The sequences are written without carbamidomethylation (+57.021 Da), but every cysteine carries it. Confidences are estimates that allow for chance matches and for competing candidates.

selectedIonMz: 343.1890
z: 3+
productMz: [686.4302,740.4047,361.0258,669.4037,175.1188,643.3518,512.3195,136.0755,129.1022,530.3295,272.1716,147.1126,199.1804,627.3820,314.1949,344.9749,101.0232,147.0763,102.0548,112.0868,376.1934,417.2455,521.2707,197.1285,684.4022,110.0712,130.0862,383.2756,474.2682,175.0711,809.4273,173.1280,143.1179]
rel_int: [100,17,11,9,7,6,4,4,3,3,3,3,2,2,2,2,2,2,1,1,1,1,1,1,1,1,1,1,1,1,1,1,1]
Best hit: LSSPAT[Dehydrated]LNSR
Conf.: 0.40
Alternatives: none of these 0.60
Peak identities:
mz,ion
740.4047,y7
175.1188,y1
643.3518,y6
112.0868,imm R-NH3
376.1934,y3
521.2707,b6-H2O
809.4273,y8-H2O
173.1280,a2

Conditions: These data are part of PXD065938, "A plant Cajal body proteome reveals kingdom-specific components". Source species: Nicotiana benthamiana. The sample: material: leaf nuclear fractions and isolated Cajal bodies; extract: fluorescence-activated sorted nuclei and particles, crosslink reversed; method: label-free, Orbitrap Exploris 480, top20 HCD; pooled peak list. Proteins were proteolysed with trypsin. Peaks come from MaxQuant's processed lists, in which most multiply charged fragments are given as 1+.